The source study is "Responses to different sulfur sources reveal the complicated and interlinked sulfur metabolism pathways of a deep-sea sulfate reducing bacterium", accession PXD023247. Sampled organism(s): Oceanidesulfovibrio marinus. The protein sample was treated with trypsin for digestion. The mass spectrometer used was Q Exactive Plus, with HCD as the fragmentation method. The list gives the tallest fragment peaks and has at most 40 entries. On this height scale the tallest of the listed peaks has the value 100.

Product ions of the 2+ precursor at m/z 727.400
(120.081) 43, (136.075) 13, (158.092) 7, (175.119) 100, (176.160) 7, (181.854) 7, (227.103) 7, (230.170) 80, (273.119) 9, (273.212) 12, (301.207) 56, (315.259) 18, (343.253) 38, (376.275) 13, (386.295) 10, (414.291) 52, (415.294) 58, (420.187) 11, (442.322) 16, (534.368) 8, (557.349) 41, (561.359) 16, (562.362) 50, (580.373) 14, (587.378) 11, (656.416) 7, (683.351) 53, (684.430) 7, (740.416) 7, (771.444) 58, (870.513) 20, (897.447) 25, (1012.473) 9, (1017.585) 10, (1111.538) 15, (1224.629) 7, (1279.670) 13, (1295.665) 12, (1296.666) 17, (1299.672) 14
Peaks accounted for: 120.081 (immonium F) | 158.092 (y1-NH3) | 175.119 (y1) | 230.170 (intact tag) | 273.119 (y2-NH3) | 315.259 (a1) | 343.253 (b1) | 420.187 (y3-NH3) | 442.322 (b2) | 557.349 (b3) | 656.416 (b4) | 683.351 (y5) | 771.444 (b5) | 870.513 (b6) | 897.447 (y7) | 1012.473 (y8) | 1017.585 (b7) | 1111.538 (y9) | 1279.670 (b9)
Suggested sequence: [+229.1629]-LVDVDVFFDR
Match confidence: secure, 99%
Other contenders: none found
Mods: a TMT 6/10/11-plex tag on the N-terminus
Calculated monoisotopic mass: 1452.7816 Da
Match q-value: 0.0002